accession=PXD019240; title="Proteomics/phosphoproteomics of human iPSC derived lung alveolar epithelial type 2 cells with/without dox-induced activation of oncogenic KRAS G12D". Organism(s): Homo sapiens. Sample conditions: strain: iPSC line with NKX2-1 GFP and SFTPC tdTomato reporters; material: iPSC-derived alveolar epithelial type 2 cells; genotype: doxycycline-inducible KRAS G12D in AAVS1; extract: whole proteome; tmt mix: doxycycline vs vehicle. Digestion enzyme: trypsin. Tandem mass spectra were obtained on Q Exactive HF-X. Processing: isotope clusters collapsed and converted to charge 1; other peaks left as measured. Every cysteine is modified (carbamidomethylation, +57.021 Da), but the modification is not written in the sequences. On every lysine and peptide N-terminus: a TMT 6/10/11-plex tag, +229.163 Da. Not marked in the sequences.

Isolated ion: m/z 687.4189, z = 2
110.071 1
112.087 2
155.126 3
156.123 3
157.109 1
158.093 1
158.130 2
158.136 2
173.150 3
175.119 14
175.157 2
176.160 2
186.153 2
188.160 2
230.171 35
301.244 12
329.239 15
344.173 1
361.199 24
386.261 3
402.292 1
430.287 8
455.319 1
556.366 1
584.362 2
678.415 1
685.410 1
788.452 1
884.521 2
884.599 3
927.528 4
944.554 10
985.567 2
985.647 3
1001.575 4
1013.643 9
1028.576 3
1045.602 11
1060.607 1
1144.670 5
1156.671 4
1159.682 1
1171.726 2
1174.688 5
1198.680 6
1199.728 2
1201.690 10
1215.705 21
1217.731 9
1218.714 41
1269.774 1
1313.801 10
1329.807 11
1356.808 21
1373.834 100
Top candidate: VTPKEWR, probability 0.99
Mods: only the fixed ones | Chemical formula: C58[13C]8H106N14[15N]2O15 | Bond coverage: 5 of 6 | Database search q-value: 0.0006 | Taxon: Homo sapiens | Neutral mass: 1372.823 Da | Residues whose order the peaks leave open: P3-K4
Assignments:
110.071 1 ?
112.087 2 imm(R-NH3)
155.126 3 ?
156.123 3 ?
157.109 1 y1-H2O
158.093 1 y1-NH3
158.130 2 ?
158.136 2 ?
173.150 3 ?
175.119 14 y1
175.157 2 ?
176.160 2 ?
186.153 2 ?
188.160 2 ?
230.171 35 tag ion
301.244 12 a1
329.239 15 b1
344.173 1 y2-NH3
361.199 24 y2
386.261 3 ?
402.292 1 a2
430.287 8 b2
455.319 1 ?
556.366 1 int TPK
584.362 2 int PKE
678.415 1 parent-H2O²⁺
685.410 1 int TPKE
788.452 1 ?
884.521 2 ?
884.599 3 b4
927.528 4 y5-NH3
944.554 10 y5
985.567 2 ?
985.647 3 a5
1001.575 4 ?
1013.643 9 b5
1028.576 3 y6-NH3
1045.602 11 y6
1060.607 1 ?
1144.670 5 ?
1156.671 4 ?
1159.682 1 ?
1171.726 2 a6
1174.688 5 ?
1198.680 6 ?
1199.728 2 b6
1201.690 10 ?
1215.705 21 ?
1217.731 9 ?
1218.714 41 ?
1269.774 1 ?
1313.801 10 ?
1329.807 11 ?
1356.808 21 ?
1373.834 100 parent